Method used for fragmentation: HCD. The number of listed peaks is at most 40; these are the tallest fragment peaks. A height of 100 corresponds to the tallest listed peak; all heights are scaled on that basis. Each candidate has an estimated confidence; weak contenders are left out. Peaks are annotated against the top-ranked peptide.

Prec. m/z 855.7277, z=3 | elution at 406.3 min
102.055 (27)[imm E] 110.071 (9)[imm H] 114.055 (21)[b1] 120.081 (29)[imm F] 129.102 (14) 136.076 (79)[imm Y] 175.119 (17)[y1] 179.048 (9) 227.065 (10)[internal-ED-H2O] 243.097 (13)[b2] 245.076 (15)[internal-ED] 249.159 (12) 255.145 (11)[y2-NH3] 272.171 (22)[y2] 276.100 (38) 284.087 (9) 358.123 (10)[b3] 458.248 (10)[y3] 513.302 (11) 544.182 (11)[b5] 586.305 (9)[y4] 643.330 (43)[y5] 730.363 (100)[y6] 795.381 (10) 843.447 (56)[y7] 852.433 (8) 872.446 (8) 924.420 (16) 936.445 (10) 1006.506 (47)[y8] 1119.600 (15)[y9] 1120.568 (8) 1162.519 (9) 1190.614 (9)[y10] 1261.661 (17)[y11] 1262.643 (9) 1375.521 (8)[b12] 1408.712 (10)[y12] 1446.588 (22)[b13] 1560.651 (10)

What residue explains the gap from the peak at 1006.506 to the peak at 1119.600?
That is a gap of 113.094, so it matches leucine or isoleucine (L/I) (residue mass 113.084).

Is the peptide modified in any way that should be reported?
Yes, the peptide is modified: acetylation on the N-terminus.

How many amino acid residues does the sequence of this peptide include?
The peptide has 22 residues.

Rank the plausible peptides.
* (ac)-AEDGEEAEFHFAALYISGQWPR, near certain

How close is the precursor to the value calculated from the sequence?
Against the calculated m/z of 855.7275, the error is +0.2 ppm.